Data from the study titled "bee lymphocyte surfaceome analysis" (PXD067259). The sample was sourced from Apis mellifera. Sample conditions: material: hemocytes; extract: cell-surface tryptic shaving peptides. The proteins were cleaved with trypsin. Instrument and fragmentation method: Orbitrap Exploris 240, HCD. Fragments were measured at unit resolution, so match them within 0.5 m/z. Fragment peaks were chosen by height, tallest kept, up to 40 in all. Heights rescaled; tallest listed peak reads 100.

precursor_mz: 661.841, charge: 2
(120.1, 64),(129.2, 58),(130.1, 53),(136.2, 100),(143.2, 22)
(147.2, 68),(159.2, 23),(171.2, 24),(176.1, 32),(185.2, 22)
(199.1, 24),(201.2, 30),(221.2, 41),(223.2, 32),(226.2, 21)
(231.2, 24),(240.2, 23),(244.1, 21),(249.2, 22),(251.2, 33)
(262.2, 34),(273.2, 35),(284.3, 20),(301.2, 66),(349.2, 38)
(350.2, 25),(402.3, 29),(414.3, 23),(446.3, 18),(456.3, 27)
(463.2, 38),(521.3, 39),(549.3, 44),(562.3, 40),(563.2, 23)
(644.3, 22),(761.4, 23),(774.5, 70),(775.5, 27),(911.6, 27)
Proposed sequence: FTYHIVVNSDK
Est. probability: 0.99
PTMs: none; Chemical formula: C61H91N15O18; Calculated monoisotopic mass: 1321.6667 Da; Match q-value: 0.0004; Protein's organism: Apis mellifera; Measured neutral mass: 1321.667 Da; Peptide ends: one end was not made by the enzyme; Residues whose order the peaks leave open: F1-T2, I5-V6
Peaks accounted for: 147.2 (y1); 262.2 (y2); 349.2 (y3); 463.2 (y4); 562.3 (y5); 774.5 (y7); 911.6 (y8); 456.3 (y8++); 249.2 (b2); 549.3 (b4); 761.4 (b6); 129.2 (y1-H2O); 244.1 (y2-H2O); 446.3 (y4-NH3); 231.2 (b2-H2O); 221.2 (a2); 521.3 (a4); 644.3 (b5-H2O or y6-NH3); 136.2 (Y immonium); 775.5 (y7 iso1)